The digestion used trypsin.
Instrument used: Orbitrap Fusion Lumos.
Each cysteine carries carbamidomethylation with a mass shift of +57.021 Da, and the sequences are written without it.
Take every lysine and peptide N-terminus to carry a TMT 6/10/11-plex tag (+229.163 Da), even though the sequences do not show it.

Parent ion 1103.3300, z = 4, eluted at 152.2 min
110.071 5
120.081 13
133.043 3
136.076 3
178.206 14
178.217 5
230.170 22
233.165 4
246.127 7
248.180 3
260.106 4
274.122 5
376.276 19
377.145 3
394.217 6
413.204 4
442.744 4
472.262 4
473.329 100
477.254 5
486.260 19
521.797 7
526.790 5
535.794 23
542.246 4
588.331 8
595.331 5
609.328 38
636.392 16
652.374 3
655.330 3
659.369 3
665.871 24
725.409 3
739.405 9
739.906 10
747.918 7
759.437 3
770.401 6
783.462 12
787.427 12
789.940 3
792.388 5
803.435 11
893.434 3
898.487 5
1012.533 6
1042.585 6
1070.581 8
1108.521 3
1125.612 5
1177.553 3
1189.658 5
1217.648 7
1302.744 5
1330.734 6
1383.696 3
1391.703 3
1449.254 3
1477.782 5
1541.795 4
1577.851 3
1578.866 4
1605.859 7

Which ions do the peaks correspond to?
m/z 110.071: imm H
m/z 120.081: imm F
m/z 133.043: imm C(cam)
m/z 136.076: imm Y
m/z 230.170: whole tag
m/z 246.127: int CI-CO
m/z 260.106: int VC
m/z 274.122: int CI
m/z 376.276: y1
m/z 377.145: int NDF
m/z 394.217: b5^2
m/z 413.204: int PSLD
m/z 442.744: b6^2
m/z 473.329: y2
m/z 477.254: b7-H2O^2
m/z 486.260: b7^2
m/z 526.790: b8-H2O^2
m/z 535.794: b8^2
m/z 542.246: int PSLDE
m/z 588.331: b3
m/z 609.328: b9^2
m/z 636.392: y3
m/z 655.330: int PSLDEL
m/z 659.369: b4
m/z 665.871: b10^2
m/z 739.405: b11^2
m/z 739.906: b11^2 isotope
m/z 759.437: a5
m/z 770.401: b5-NH3
m/z 783.462: y4
m/z 787.427: b5
m/z 803.435: b12^2
m/z 898.487: y5
m/z 1012.533: y6
m/z 1042.585: a8
m/z 1070.581: b8
m/z 1125.612: y7
m/z 1189.658: a9
m/z 1217.648: b9
m/z 1302.744: a10
m/z 1330.734: b10
m/z 1391.703: b24-H2O^2
m/z 1605.859: b12

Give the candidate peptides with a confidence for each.
RSDAQPSVFLFQPSLDELHTGSASIVCILNDFYPK
Probability: 99%